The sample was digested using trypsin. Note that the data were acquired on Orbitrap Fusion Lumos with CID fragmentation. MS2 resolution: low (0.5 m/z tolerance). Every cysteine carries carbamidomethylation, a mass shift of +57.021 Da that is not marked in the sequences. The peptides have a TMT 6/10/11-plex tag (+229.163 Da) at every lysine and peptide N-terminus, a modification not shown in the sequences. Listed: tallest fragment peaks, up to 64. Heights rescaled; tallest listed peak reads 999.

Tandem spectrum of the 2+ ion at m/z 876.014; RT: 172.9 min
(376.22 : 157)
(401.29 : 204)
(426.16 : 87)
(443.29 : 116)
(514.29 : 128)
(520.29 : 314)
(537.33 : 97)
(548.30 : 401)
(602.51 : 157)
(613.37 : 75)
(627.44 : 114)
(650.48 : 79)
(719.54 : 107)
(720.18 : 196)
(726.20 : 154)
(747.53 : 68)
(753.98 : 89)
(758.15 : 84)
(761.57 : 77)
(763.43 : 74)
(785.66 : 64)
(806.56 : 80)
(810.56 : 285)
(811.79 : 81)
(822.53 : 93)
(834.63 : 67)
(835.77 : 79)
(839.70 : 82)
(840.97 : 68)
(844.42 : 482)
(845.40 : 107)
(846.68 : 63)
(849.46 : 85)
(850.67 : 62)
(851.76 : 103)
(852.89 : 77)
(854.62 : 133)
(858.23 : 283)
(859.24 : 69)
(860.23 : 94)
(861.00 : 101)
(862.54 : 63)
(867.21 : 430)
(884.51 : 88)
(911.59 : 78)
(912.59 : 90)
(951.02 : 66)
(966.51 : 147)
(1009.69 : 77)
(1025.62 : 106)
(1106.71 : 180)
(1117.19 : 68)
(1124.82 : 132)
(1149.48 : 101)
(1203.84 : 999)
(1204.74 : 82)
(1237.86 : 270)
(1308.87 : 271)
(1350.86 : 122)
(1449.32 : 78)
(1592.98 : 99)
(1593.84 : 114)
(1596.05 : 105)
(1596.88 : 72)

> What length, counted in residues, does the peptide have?
15 residues long.

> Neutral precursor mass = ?
Result 1750.013 Da; calc: (m/z − 1.00728) × 2.

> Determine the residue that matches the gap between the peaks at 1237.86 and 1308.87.
The residue mass of alanine (A) is 71.04, which matches the gap of 71.01.

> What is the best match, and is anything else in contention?
- GNFPPGLLVIAPGNR (confidence 0.99)

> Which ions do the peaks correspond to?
{"y12": 1203.84, "precursor-18^2": 867.21, "b3": 548.30, "a3": 520.29, "b11": 1308.87, "b10": 1237.86, "b2": 401.29, "y11": 1106.71, "y12^2": 602.51, "b9": 1124.82, "y5": 514.29, "y13": 1350.86, "y4": 443.29, "y6 or b4-18": 627.44, "b8": 1025.62, "y8-17": 822.53, "b7": 912.59, "y12 iso1": 1204.74, "y8": 839.70, "y10": 1009.69}

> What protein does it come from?
Zinc fingers and homeoboxes protein 3 (ZHX3, Q9H4I2), residues 833 to 847.

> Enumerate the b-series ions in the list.
b2, b3, b7, b8, b9, b10 and b11.